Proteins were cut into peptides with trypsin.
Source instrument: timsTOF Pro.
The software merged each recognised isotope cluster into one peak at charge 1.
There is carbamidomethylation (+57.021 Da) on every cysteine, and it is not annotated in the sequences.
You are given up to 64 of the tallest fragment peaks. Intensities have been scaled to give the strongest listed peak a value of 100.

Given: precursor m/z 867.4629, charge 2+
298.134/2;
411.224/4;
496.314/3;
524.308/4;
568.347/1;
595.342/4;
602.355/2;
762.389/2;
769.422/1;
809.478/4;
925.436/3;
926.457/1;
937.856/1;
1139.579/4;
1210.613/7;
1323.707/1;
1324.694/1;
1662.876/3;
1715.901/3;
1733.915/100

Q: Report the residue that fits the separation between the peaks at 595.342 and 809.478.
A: The residue matching the gap of 214.136 is lysine (K) with hydroxyisobutyrylation, residue mass 214.132.

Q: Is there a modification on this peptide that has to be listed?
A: Yes, it has hydroxyisobutyrylation on K7.

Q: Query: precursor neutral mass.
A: It is 1732.911 Da, since (m/z − 1.00728) × 2 gives that value.

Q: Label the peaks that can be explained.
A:
602.355: y_5
762.389: y_6
925.436: y_7
1139.579: y_8
1210.613: y_9
1323.707: y_10
1662.876: y_13
298.134: b_3
411.224: b_4
524.308: b_5
595.342: b_6
809.478: b_7
496.314: a_5
1733.915: p

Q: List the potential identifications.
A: APELLAK[hydroxyisobutyryl]YCDNLLK (prob. 90%)